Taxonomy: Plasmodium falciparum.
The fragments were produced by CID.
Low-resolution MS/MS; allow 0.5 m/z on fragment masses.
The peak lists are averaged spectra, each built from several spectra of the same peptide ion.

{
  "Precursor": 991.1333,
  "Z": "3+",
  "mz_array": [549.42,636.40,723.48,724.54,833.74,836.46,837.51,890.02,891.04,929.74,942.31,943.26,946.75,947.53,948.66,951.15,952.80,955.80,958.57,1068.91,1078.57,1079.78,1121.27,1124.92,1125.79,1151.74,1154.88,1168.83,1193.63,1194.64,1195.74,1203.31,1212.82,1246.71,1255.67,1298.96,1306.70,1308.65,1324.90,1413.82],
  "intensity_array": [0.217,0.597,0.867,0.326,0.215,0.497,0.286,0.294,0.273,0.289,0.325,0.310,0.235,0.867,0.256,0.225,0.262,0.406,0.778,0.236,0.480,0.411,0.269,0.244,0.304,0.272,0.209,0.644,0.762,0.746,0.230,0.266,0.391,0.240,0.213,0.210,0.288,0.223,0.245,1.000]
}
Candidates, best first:
#1 S[Phospho]NPSDLEKEIAQC[Carbamidomethyl]LLDIELSSSSDIK [55%]
#2 SNPS[Phospho]DLEKEIAQC[Carbamidomethyl]LLDIELSSSSDIK [45%]
These differ only in where the modification sits.
What each peak is for the first candidate: b16++ (947.53), y7+ (723.48), precursor-H3PO4+++ (958.57), y11+ (1193.63), b20++ (1168.83), y6+ (636.40), y8+ (836.46), y10+ (1078.57), y7+ M+1 (724.54), y16++ or b15++ (890.02), y12+ (1306.70), y8+ M+1 (837.51), b21-H2O++ (1203.31), b19++ (1124.92), b22-H2O++ or b11-H2O+ (1246.71), b18++ (1068.91), y17++ (946.75), y5+ (549.42), b14++ (833.74), b22++ (1255.67), b23++ (1298.96)